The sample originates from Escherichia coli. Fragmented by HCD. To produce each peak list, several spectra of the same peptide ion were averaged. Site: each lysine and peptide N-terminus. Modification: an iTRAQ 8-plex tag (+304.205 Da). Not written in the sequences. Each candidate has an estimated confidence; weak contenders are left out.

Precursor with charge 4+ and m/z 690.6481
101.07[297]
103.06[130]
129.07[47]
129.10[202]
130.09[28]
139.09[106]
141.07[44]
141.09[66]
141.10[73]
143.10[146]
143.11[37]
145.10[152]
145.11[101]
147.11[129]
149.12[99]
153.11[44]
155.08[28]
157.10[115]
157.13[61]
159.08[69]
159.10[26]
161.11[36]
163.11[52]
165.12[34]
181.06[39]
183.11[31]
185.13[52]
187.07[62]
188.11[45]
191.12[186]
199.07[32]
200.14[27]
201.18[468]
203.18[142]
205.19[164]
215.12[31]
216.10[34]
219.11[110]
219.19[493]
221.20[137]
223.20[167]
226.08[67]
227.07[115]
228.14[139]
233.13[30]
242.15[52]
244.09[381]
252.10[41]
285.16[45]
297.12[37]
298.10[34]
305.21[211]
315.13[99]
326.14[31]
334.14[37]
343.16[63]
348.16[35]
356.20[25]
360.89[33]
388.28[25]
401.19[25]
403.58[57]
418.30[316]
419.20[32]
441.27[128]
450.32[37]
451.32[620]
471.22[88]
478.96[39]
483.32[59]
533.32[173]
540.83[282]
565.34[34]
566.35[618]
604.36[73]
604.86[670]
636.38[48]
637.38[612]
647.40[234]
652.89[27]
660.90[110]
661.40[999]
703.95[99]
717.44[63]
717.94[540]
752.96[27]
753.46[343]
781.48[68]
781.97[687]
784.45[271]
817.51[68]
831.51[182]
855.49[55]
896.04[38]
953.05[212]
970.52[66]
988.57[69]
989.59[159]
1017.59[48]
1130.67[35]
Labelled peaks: 101.07 imm(Q); 129.07 internal-AG; 129.10 internal-GV-CO; 157.10 internal-GV; 157.13 internal-IA-CO; 159.08 internal-DA-CO; 185.13 internal-IA; 187.07 internal-DA; 191.12 internal-AF-CO; 200.14 internal-VQ-CO; 216.10 internal-DQ-CO; 219.11 internal-AF; 228.14 internal-VQ; 242.15 internal-QL; 244.09 internal-DQ; 285.16 internal-GVQ; 305.21 tag ion; 315.13 internal-QDA; 334.14 internal-DAF; 343.16 internal-VQD; 356.20 internal-AGVQ; 418.30 b1; 451.32 y1; 483.32 b3 2+; 533.32 b2; 540.83 b4 2+; 566.35 y2; 604.86 b5 2+; 637.38 y3; 652.89 b6-NH3 2+; 661.40 b6 2+; 717.94 b7 2+; 753.46 b8 2+; 781.97 b9 2+; 784.45 y4; 831.51 b10 2+; 855.49 y5; 953.05 b12 2+; 970.52 y6; 988.57 b13 2+
First choice: LDKDQLIAGVQDAFADK, probability 99%
PTMs: only the fixed ones | Formula: C102[13C]21H203N30[15N]3O37 | Species: Escherichia coli | Stretches of unproven order: none